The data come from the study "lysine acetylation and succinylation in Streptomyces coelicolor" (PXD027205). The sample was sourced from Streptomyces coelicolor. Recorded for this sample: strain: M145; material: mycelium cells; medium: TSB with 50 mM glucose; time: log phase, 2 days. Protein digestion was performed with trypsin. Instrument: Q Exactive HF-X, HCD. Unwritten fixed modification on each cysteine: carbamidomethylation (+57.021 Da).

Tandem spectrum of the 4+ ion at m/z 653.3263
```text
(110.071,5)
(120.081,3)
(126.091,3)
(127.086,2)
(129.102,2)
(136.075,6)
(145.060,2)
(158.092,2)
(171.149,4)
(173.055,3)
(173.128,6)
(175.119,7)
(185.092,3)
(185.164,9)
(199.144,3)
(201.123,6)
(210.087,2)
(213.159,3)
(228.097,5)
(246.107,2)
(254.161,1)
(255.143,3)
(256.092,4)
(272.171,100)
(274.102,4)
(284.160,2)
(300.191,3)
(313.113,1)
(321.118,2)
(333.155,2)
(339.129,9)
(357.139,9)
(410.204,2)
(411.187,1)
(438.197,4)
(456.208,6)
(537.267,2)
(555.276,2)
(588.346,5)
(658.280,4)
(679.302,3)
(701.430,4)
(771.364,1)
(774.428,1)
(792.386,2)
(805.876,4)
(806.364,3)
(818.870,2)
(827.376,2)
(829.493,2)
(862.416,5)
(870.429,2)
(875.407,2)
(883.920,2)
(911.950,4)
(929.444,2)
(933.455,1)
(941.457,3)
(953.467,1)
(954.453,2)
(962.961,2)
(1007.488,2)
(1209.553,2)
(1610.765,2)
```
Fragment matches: 175.119 is y1 | 272.171 is y2 | 679.302 is y5 | 792.386 is y6 | 929.444 is y7 | 962.961 is y16^2 | 173.055 is b2 | 274.102 is b3 | 158.092 is y1-17 | 254.161 is y2-18 | 255.143 is y2-17 | 954.453 is y16-17^2 | 256.092 is b3-18 | 357.139 is b4-18 | 456.208 is b5-18 | 555.276 is b6-18 | 941.457 is b10-18 | 145.060 is a2 | 246.107 is a3 | 171.149 is internal VV-28 | 173.128 is internal TV-28 | 185.164 is internal VI-28 | 199.144 is internal VV | 201.123 is internal TV | 213.159 is internal VI | 300.191 is internal TVV | 110.071 is immonium H | 136.075 is immonium Y
Leading candidate: DGTTVVIGESK(+43.01)SDHVIHLYEDPR, 0.35
Neutral mass: 2609.276 Da